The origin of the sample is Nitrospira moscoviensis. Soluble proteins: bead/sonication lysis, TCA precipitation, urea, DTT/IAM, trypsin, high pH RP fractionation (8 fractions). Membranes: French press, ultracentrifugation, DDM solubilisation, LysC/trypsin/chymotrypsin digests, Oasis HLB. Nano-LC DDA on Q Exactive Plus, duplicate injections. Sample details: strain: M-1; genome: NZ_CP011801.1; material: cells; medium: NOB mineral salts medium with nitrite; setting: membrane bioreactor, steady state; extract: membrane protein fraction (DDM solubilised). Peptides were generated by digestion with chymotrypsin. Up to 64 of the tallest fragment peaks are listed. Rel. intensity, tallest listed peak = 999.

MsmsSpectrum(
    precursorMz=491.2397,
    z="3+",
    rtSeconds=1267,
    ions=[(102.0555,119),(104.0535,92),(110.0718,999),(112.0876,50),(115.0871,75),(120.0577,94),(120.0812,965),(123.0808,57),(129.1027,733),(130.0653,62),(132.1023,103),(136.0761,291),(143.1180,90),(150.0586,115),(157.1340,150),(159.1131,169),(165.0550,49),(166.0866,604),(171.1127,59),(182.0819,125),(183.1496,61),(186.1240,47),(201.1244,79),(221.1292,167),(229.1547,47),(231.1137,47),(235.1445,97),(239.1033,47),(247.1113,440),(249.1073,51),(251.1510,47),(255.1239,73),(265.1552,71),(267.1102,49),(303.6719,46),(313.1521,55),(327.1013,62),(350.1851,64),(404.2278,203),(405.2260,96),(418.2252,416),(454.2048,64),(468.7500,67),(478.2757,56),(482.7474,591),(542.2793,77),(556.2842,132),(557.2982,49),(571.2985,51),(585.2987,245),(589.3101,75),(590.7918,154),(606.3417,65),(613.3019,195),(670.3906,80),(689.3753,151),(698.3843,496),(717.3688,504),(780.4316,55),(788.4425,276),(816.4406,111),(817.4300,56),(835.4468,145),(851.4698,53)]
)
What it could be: {"ARVEELHEFNPM": "99%"}
Modified residues: none
Calculated mass: 1470.6925 Da
Share of listed intensity explained: 47%
Bonds covered: 7 of 11
Measured neutral mass: 1470.697 Da
Explained peaks: {"y1": 150.06, "y2": 247.11, "b5": 585.30, "b6": 698.38, "b7": 835.45, "b7^2+": 418.23, "b8^2+": 482.75, "b9^2+": 556.28, "b10^2+": 613.30, "b7-18": 817.43, "a6": 670.39, "int LH": 251.15, "int HE": 267.11, "imm E": 102.06, "imm M": 104.05, "imm H": 110.07, "imm R-17": 112.09, "imm F": 120.08}